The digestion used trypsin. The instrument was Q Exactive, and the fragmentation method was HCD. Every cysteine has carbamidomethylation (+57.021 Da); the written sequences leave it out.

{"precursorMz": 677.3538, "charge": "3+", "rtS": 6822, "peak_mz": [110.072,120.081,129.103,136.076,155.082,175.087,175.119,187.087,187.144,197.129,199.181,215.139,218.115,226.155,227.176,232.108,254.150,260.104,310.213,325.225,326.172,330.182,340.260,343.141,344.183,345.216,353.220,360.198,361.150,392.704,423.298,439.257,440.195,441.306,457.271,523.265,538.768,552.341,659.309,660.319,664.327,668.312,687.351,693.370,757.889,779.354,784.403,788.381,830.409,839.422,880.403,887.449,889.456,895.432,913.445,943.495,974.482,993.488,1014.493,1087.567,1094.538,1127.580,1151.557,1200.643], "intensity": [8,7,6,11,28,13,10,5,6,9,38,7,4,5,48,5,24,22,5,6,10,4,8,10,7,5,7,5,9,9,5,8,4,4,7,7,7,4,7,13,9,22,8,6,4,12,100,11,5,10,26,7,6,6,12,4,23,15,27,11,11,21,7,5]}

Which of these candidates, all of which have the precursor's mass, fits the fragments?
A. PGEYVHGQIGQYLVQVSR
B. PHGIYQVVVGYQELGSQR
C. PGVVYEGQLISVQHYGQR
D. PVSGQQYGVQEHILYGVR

C.

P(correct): 99%
Assigned peaks:
110.072	imm(H)
136.076	imm(Y)
155.082	b2
175.119	y1
226.155	a3
254.150	b3
325.225	a4
353.220	b4
360.198	y3
523.265	y4
660.319	y5
693.370	y12²⁺
757.889	y13²⁺
788.381	y6
830.409	b8
839.422	y14²⁺
887.449	y7
943.495	b9
974.482	y8
1087.567	y9
1200.643	y10